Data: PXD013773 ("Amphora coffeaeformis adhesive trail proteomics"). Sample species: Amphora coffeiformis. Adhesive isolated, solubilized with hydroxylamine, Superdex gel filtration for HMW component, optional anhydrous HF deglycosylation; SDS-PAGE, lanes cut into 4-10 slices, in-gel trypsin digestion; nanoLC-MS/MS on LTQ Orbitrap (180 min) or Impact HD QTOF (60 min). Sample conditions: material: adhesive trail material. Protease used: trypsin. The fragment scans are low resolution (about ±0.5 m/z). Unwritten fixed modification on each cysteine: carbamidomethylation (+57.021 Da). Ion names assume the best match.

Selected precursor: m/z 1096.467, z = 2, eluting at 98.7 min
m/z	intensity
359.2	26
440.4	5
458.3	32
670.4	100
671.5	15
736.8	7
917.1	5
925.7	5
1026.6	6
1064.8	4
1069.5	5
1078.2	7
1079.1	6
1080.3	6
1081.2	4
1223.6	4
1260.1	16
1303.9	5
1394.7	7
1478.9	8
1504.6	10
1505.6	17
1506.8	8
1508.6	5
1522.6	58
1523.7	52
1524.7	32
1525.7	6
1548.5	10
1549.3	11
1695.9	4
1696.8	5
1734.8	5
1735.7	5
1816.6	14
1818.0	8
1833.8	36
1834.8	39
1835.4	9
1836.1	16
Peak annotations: 359.2 is y3 | 458.3 is y4 | 670.4 is y6 | 1026.6 is y9 | 1548.5 is y13 | 1695.9 is y14 | 1522.6 is b12 | 1734.8 is b14 | 1833.8 is b15 | 1504.6 is b12-H2O | 1505.6 is b12-NH3 | 671.5 is y6 iso1 | 1506.8 is b12-NH3 iso1 | 1523.7 is b12 iso1 | 1696.8 is y14 iso1 | 1735.7 is b14 iso1 | 1834.8 is b15 iso1
Sequence: YSFVFSCDCENIPDVPDK
Conf.: 0.90
Also possible: nothing close
Modified residues: only the fixed ones | Share of listed intensity explained: 69% | Bonds covered: 6 of 17 | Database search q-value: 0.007 | Protein match: VWFD domain-containing protein (A0A516EZ61) | Species: Amphora coffeiformis | Observed mass: 2190.919 Da